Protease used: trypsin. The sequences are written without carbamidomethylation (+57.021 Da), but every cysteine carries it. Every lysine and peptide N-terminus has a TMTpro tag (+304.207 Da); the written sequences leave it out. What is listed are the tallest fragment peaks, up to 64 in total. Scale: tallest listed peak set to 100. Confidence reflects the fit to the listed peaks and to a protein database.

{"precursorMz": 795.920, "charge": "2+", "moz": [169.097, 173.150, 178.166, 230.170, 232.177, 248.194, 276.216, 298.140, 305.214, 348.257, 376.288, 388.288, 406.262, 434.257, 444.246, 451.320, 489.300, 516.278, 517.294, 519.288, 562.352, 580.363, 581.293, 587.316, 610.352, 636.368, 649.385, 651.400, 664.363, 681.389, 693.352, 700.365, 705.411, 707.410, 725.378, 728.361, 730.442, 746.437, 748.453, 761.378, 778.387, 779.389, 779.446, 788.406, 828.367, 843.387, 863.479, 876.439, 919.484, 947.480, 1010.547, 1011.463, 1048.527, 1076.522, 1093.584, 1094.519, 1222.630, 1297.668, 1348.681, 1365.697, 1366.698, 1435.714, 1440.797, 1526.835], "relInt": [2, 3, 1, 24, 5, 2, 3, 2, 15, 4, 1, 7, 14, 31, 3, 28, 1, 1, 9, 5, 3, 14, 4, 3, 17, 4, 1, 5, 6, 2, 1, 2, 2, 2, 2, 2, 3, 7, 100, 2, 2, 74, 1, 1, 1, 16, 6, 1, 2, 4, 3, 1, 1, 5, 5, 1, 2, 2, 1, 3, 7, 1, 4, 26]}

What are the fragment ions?
int. PA 169.097 | int. PAE 298.140 | cleaved tag 305.214 | a1 406.262 | b1 434.257 | y1 451.320 | b2-CH4SO 517.294 | y2-H2O 562.352 | y2 580.363 | b2 581.293 | y3 651.400 | b3-CH4SO 664.363 | a3 700.365 | b3 728.361 | y4-H2O 730.442 | y4 748.453 | b4-CH4SO 779.389 | b4 843.387 | y5 863.479 | b5-CH4SO 876.439 | b6-CH4SO 947.480 | y6 1010.547 | b7-CH4SO 1076.522 | y7-CH4SO 1093.584

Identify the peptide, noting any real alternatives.
EM[+15.9949]FDPAEK - very high